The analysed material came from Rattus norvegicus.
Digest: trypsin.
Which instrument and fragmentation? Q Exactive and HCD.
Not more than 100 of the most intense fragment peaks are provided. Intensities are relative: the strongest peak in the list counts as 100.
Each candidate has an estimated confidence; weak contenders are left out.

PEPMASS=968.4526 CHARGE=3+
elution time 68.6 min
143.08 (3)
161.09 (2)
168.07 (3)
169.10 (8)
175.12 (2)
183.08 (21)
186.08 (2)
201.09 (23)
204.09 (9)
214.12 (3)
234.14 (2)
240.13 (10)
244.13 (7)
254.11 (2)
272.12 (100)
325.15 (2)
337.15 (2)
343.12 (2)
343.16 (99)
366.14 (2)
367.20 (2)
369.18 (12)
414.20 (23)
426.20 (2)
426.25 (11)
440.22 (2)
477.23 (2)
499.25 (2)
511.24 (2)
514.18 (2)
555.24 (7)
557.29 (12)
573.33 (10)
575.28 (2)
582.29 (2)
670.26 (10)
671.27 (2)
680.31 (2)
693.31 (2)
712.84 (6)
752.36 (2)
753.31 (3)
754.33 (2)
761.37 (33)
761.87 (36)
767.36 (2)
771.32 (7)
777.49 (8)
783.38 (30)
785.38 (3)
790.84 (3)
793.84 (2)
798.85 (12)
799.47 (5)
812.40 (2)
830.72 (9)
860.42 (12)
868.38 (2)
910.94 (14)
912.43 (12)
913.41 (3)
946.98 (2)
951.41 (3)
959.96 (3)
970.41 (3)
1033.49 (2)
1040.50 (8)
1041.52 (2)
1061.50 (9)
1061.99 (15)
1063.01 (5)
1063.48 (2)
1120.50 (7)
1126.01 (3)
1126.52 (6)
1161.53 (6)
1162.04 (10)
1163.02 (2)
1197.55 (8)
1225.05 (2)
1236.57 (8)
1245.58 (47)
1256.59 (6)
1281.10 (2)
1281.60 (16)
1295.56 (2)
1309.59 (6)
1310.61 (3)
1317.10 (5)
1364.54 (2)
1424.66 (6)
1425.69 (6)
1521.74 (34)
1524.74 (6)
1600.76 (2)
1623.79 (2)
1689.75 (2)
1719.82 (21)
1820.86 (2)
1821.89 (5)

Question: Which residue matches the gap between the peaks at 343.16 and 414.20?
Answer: Subtraction gives 71.04, which matches the residue mass of alanine (A) (71.04).

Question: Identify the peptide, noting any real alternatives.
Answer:
1) (ac)-SAAAAPAAEGEDTPTPPASEKEPEMPGPR	0.99

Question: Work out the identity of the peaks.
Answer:
143.08: AA internal
169.10: AP internal
175.12: y_1
183.08: b_2-H2O
201.09: b_2
214.12: AAA internal
240.13: AAP internal
244.13: a_3
254.11: b_3-H2O
272.12: b_3
325.15: b_4-H2O
343.16: b_4
367.20: TPPA internal
369.18: PAAE internal
414.20: b_5
426.20: PAAEG internal
426.25: y_4
511.24: b_6
555.24: PAAEGE internal
557.29: y_5
582.29: b_7
712.84: y_13²⁺
752.36: y_14-H2O²⁺
761.37: y_14²⁺
761.87: y_14²⁺ isotope
783.38: y_7
860.42: y_16²⁺
910.94: y_17²⁺
912.43: y_8
959.96: y_18-NH3²⁺
1061.50: y_20²⁺
1126.01: y_21²⁺
1126.52: y_21²⁺ isotope
1161.53: y_22²⁺
1162.04: y_22²⁺ isotope
1236.57: y_24-H2O²⁺
1245.58: y_24²⁺
1256.59: y_11
1281.10: y_25²⁺
1310.61: y_12-NH3
1424.66: y_13
1521.74: y_14
1719.82: y_16
1820.86: y_17

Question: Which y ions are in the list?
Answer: y1, y4, y5, y7, y8, y11, y13, y14, y16, y17, y20, y21, y22, y24 and y25.

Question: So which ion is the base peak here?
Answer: m/z 272.12 is b_3: the first 3 residues (SAA), charge 1+.